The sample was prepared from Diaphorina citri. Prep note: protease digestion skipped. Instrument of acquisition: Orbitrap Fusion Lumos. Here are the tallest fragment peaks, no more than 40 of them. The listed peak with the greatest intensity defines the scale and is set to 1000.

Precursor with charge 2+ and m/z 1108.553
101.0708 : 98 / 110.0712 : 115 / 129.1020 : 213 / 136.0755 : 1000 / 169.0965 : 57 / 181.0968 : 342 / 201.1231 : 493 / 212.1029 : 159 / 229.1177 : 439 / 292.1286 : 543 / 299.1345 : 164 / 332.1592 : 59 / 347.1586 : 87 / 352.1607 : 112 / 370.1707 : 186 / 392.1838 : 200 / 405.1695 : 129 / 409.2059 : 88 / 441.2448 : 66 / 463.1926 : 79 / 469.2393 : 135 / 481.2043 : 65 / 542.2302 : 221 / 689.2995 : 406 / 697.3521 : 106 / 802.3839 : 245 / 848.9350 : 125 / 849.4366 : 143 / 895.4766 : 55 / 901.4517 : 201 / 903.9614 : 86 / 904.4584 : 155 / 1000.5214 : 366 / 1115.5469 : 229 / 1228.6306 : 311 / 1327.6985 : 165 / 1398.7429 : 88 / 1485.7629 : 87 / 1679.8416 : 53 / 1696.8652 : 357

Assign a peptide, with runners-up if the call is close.
- DIYQPNSAVLDVVIFHRDD, 0.99

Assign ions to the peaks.
imm(Y) = 136.0755, internal YQ = 292.1286, a2 = 201.1231, b2 = 229.1177, y5 = 689.2995, y8 = 1000.5214, y15 = 1696.8652, y10 = 1228.6306, y6 = 802.3839, y9 = 1115.5469, y4 = 542.2302, y7 = 901.4517, b3 = 392.1838, internal PNSA = 370.1707, y11 = 1327.6985, internal PNS = 299.1345, internal PN = 212.1029, y16-NH3++ = 904.4584, y15++ iso1 = 849.4366, internal PNSAV = 469.2393, y3 = 405.1695, y15++ = 848.9350, imm(H) = 110.0712, imm(Q) = 101.0708, y12 = 1398.7429, y13 = 1485.7629, y16-H2O++ = 903.9614, y15-NH3 = 1679.8416

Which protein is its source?
Allergen Cr-PI (LOC103514781, A0A1S4EI64), residues 994 to 1012.

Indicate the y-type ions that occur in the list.
y3, y4, y5, y6, y7, y8, y9, y10, y11, y12, y13 and y15.

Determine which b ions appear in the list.
b2 and b3.